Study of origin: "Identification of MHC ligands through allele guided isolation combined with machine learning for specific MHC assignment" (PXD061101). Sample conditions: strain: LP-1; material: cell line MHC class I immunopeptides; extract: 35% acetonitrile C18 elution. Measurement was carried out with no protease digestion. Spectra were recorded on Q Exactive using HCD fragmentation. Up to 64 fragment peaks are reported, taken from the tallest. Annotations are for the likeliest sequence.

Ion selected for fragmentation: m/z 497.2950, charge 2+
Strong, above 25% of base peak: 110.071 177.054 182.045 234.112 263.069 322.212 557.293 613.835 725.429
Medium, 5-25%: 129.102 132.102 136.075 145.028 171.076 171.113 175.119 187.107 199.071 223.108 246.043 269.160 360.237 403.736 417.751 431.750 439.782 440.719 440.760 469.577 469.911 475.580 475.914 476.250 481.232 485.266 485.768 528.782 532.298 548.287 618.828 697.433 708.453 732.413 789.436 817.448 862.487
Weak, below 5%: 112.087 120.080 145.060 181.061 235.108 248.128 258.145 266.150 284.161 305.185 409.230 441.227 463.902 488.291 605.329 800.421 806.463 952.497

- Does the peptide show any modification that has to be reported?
  Nope.

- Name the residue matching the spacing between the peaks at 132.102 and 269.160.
  The distance between the peaks is 137.058, which fits the residue mass of histidine (H), 137.059.

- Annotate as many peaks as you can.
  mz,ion
132.102,y(1)
269.160,y(2)
708.453,y(6)
439.782,y(8)²⁺
725.429,b(7)
862.487,b(8)
431.750,b(8)²⁺
145.060,a(2)
258.145,a(3)
697.433,a(7)
488.291,p-H2O²⁺
110.071,imm H
112.087,imm R-NH3

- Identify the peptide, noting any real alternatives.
  DGLLRVAHL (very likely)

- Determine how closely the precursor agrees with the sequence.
  Calculation gives m/z 497.2956, hence an error of -1.3 ppm.

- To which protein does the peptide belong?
  Hepatocyte growth factor (HGF, P14210), residues 626 to 634.